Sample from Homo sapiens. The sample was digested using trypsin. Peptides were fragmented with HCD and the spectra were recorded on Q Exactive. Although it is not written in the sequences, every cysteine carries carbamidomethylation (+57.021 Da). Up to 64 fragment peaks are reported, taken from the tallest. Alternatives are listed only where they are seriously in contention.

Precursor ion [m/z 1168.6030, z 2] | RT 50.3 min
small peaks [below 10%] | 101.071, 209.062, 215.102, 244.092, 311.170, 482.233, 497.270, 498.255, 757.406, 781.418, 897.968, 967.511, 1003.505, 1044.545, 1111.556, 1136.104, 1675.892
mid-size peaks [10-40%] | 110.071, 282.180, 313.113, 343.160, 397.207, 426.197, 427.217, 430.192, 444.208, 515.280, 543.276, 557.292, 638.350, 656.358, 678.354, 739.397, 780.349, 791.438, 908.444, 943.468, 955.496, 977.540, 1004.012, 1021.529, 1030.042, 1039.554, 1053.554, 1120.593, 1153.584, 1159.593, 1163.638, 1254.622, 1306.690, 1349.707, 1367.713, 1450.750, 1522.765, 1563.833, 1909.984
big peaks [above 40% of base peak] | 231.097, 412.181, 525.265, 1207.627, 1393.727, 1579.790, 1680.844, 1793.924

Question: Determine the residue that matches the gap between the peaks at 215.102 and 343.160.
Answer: Peak-to-peak difference 128.058; matches glutamine (Q), residue mass 128.059.

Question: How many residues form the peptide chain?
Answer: A total of 22 residues.

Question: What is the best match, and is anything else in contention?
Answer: VDQSILTGESVSVIKHTDPVPD (confident)

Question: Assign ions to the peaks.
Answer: 231.097 -> y2+, 427.217 -> y4+, 780.349 -> y7+, 908.444 -> y8+, 1021.529 -> y9+, 1120.593 -> y10+, 1207.627 -> y11+, 1306.690 -> y12+, 1393.727 -> y13+, 1522.765 -> y14+, 1579.790 -> y15+, 1680.844 -> y16+, 1793.924 -> y17+, 215.102 -> b2+, 343.160 -> b3+, 430.192 -> b4+, 543.276 -> b5+, 656.358 -> b6+, 757.406 -> b7+, 943.468 -> b9+, 1909.984 -> b18+, 955.496 -> b18++, 1004.012 -> b19++, 1053.554 -> b20++, 412.181 -> b4-H2O+, 525.265 -> b5-H2O+, 638.350 -> b6-H2O+, 739.397 -> b7-H2O+, 1111.556 -> b11-H2O+, 1675.892 -> b16-H2O+, 1044.545 -> b20-H2O++, 515.280 -> a5+, 1159.593 -> precursor-H2O++, 244.092 -> int(DQ), 444.208 -> int(DQSI), 482.233 -> int(KHTD), 101.071 -> Imm-Q, 110.071 -> Imm-H

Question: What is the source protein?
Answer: Sarcoplasmic/endoplasmic reticulum calcium ATPase 2 (ATP2A2, P16615), residues 175 to 196.